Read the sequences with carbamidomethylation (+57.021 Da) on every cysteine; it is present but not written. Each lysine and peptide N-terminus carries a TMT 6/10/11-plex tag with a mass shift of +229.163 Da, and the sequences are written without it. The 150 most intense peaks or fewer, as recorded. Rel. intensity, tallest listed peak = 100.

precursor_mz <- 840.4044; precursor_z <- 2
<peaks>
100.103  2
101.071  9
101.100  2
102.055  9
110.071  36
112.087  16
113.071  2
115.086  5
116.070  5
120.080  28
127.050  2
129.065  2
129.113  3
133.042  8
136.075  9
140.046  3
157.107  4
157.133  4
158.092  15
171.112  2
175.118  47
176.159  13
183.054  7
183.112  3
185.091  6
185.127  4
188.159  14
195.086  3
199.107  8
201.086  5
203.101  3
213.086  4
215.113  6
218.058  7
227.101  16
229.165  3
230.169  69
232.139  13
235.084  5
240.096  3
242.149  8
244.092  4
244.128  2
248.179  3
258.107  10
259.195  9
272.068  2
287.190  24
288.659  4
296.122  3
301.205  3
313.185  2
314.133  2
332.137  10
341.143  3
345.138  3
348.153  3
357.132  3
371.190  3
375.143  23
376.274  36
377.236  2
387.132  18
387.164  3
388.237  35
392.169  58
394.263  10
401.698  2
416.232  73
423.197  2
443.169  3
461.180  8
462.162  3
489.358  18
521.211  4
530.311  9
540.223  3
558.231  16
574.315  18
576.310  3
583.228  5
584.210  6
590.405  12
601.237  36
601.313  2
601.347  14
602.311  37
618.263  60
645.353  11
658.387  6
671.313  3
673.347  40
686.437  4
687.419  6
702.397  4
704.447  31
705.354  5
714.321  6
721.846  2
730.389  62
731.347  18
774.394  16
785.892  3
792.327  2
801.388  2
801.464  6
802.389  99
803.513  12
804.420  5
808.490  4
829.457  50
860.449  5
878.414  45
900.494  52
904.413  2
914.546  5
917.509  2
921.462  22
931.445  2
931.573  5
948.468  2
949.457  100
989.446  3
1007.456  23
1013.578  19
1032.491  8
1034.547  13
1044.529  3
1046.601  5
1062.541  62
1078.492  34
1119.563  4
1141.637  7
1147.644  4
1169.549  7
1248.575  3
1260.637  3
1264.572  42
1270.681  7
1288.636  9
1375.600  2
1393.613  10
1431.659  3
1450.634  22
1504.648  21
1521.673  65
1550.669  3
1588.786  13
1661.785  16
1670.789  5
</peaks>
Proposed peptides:
1) GEWAEFLPECGR	99%
Share of listed intensity explained: 59%
Bonds covered: 11 of 11
Protein match: VWFA domain-containing protein (NEMVEDRAFT_v1g225879, A8DW18)
Order taken from the database: none
Peak identities: imm E at 102.055, imm R-NH3 at 112.087, imm F at 120.080, imm R at 129.113, imm C(cam) at 133.042, y1-H2O at 157.107, y1-NH3 at 158.092, y1 at 175.118, int(PE-CO) at 199.107, int(AE) at 201.086, y2-NH3 at 215.113, int(CG) at 218.058, int(PE) at 227.101, intact tag at 230.169, y2 at 232.139, a1 at 259.195, b1 at 287.190, int(AEF) at 348.153, y3-NH3 at 375.143, int(PEC) at 387.132, int(EWA) at 387.164, a2 at 388.237, y3 at 392.169, b2 at 416.232, y4 at 521.211, a3 at 574.315, y5-NH3 at 601.237, b3 at 602.311, y5 at 618.263, a4 at 645.353, b4 at 673.347, y6-NH3 at 714.321, y6 at 731.347, a5 at 774.394, b5 at 802.389, y7 at 878.414, a6 at 921.462, b6-H2O at 931.445, b6 at 949.457, y8-H2O at 989.446, y8 at 1007.456, a7 at 1034.547, b7-H2O at 1044.529, b7 at 1062.541, y9 at 1078.492, a9 at 1260.637, y10 at 1264.572, b9 at 1288.636, y11-H2O at 1375.600, y11 at 1393.613

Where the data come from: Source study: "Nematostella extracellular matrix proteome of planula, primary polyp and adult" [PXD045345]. Derived from Nematostella vectensis. Sample details: material: decellularized mesoglea (extracellular matrix). The protease used was trypsin. These spectra were measured on Q Exactive.